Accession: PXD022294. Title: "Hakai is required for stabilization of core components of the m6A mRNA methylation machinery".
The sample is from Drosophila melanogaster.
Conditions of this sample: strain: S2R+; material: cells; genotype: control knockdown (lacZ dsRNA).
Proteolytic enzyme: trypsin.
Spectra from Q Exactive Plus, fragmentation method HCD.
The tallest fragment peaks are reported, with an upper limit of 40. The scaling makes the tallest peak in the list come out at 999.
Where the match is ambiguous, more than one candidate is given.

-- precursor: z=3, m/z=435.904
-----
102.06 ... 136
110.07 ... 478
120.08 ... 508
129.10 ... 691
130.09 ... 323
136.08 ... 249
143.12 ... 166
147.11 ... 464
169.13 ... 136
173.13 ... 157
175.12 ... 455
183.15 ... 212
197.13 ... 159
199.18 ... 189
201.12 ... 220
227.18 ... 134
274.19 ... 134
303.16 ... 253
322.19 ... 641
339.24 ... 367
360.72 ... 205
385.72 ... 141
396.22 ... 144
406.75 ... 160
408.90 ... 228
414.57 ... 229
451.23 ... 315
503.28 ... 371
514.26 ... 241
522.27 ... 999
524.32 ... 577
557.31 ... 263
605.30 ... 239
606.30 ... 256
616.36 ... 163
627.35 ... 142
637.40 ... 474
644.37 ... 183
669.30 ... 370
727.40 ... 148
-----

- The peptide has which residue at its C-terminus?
  Arginine, i.e. R.

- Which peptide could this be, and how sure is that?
  KPLGQLM(+15.99)AEFR
Conf.: firm

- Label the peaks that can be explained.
  m/z 522.27: y4
m/z 322.19: y2
m/z 524.32: b5
m/z 120.08: Imm-F
m/z 637.40: b6
m/z 175.12: y1
m/z 669.30: y5
m/z 339.24: b3
m/z 451.23: y3
m/z 605.30: y5-CH4SO
m/z 414.57: prec-CH4SO+++
m/z 396.22: internal PLGQ
m/z 102.06: Imm-E

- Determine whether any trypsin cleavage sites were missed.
  No site was missed.

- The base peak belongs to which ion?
  Identity of m/z 522.27: y4 - the last 4 residues (AEFR), charge 1+.